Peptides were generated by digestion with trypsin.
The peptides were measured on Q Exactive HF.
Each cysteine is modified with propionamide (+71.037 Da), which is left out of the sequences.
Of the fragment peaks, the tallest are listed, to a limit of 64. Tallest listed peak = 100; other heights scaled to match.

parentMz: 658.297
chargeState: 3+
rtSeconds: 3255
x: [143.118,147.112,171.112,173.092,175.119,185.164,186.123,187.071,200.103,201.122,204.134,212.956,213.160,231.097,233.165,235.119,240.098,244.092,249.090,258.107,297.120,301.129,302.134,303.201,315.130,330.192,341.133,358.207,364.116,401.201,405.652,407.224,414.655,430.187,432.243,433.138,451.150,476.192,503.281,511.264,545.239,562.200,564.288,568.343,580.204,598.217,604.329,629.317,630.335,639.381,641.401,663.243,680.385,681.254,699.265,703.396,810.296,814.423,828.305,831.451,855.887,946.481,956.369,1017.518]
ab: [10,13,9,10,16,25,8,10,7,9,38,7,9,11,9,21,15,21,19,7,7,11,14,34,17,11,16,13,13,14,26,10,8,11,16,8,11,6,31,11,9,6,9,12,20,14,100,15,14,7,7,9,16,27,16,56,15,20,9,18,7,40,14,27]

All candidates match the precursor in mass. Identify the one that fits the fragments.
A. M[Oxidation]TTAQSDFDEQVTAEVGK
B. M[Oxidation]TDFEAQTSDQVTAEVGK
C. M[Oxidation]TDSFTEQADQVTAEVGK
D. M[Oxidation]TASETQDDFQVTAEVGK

Answer: C

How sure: very strong
Fragment assignments:
- y1, 147.112
- internal TA, 173.092
- y2-H2O, 186.123
- internal AD, 187.071
- internal QA, 200.103
- internal VT, 201.122
- y2, 204.134
- internal TE, 231.097
- internal EQ-H2O, 240.098
- internal DQ, 244.092
- b2, 249.090
- internal EQ, 258.107
- internal TAE, 302.134
- y3, 303.201
- internal QAD, 315.130
- b3, 364.116
- internal VTAE, 401.201
- y8-H2O²⁺, 407.224
- y4, 432.243
- b4-H2O, 433.138
- b4, 451.150
- y5, 503.281
- y11-H2O²⁺, 564.288
- b5-H2O, 580.204
- b5, 598.217
- y6, 604.329
- b6-H2O, 681.254
- b6, 699.265
- y7, 703.396
- b7-H2O, 810.296
- y8-NH3, 814.423
- b7, 828.305
- y8, 831.451
- y9, 946.481
- b8, 956.369
- y10, 1017.518